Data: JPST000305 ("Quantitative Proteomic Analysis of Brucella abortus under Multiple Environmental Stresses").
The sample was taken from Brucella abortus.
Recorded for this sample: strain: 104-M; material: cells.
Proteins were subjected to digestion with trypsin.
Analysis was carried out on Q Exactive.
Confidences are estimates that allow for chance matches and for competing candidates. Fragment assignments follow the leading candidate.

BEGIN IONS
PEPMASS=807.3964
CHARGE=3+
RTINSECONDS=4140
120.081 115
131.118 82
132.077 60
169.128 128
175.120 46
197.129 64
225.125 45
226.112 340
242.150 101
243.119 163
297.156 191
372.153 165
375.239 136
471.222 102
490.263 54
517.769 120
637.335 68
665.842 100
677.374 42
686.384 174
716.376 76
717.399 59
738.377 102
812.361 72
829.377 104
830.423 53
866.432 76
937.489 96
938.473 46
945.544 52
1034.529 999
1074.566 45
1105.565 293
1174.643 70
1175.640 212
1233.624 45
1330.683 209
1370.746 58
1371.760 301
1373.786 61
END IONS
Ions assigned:
175.120  y(1) +R
375.239  y(3) +SI
490.263  y(4) +D
637.335  y(5) +F
738.377  y(6) +T
866.432  y(7) +Q
937.489  y(8) +A
1034.529  y(9) +P
517.769  y(9) 2+
1105.565  y(10) +A
1233.624  y(11) +Q
1330.683  y(12) +P
665.842  y(12) 2+
372.153  b(3) +NQE
471.222  b(4) +V
829.377  b(7) +MNL
812.361  b(7)-NH3
297.156  internal PQA
120.081  imm(F)
ID: NQEVMNLFNPQAPAQTFDSIR [0.99]
Share of listed intensity explained: 58%
Bonds covered: 14 of 20
Protein's organism: Brucella abortus
Order not fixed by the main ion series: N1-E3, M5-L7, F8-N9, S19-I20